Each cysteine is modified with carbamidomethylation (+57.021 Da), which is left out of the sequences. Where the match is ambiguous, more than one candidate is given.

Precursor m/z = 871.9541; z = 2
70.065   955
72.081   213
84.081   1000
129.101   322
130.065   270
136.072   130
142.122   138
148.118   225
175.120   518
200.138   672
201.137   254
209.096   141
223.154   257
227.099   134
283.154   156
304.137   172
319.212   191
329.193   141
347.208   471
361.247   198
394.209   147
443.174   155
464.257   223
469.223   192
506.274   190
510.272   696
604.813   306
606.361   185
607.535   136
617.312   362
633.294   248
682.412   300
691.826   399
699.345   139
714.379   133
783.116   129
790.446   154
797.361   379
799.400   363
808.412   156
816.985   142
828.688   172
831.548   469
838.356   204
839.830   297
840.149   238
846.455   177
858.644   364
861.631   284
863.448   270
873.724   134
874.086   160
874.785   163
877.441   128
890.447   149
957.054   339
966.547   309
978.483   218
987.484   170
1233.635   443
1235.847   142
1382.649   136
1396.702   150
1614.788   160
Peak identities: 361.25 is y3 | 1233.64 is y11 | 617.31 is y11^2 | 1396.70 is y12 | 1614.79 is y14 | 200.14 is b2 | 347.21 is b3 | 510.27 is b4 | 978.48 is b8 | 1382.65 is b12 | 691.83 is b12^2 | 129.10 is y1-18 | 799.40 is y14-17^2 | 329.19 is b3-18 | 633.29 is b11-18^2 | 319.21 is a3 | 863.45 is precursor-17^2 | 469.22 is internal PEEI | 70.07 is imm P | 72.08 is imm V | 84.08 is imm K-17 | 136.07 is imm Y
Putative IDs:
* KAFYPEEISSMVLTK (confidence 90%)
Modifications: none | Chemical formula: C80H127N17O24S | Precursor error: -1.4 ppm | Explained intensity: 47% | Cleavages seen: 6 of 14 | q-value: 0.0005 | Residues whose order the peaks leave open: P5-I8, S9-V12, L13-K15

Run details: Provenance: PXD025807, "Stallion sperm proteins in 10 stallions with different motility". Biological source: Equus caballus. Experimental condition: material: spermatozoa; method: reversed-phase UHPLC, positive ESI, Q-TOF, auto MS/MS, label-free. Proteolysis: trypsin. The data were collected using CID fragmentation.